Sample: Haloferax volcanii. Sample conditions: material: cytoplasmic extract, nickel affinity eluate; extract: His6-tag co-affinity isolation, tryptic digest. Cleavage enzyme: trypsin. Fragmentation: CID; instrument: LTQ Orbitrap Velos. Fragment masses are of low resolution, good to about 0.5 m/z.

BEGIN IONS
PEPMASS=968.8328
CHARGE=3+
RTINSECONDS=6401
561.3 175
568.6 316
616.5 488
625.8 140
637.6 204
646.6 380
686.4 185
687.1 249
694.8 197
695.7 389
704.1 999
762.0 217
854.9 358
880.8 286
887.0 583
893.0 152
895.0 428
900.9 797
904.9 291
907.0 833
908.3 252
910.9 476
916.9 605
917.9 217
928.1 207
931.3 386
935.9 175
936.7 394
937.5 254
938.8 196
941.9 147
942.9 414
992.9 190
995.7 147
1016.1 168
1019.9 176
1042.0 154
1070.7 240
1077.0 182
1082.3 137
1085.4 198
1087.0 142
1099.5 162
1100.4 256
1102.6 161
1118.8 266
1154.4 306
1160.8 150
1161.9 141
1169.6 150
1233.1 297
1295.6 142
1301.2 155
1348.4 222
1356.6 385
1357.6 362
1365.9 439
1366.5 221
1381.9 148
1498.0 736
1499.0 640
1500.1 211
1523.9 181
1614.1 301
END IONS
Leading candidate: ADFVVVHFRPTLDDISRAERQ[Deamidated]FER
Confidence: 0.30
Alternatives: ADFVVVHFRPTLDDISRAERQFER selected as M+1, 0.30
Annotation under the best match:
- 762.0: y12 2+
- 907.0: b16 2+ or y22 3+
- 910.9: b23 3+
- 936.7: y7
- 937.5: y7 isotope
- 995.7: y16 2+
- 1085.4: b19 2+
- 1301.2: b22 2+
- 1365.9: b23 2+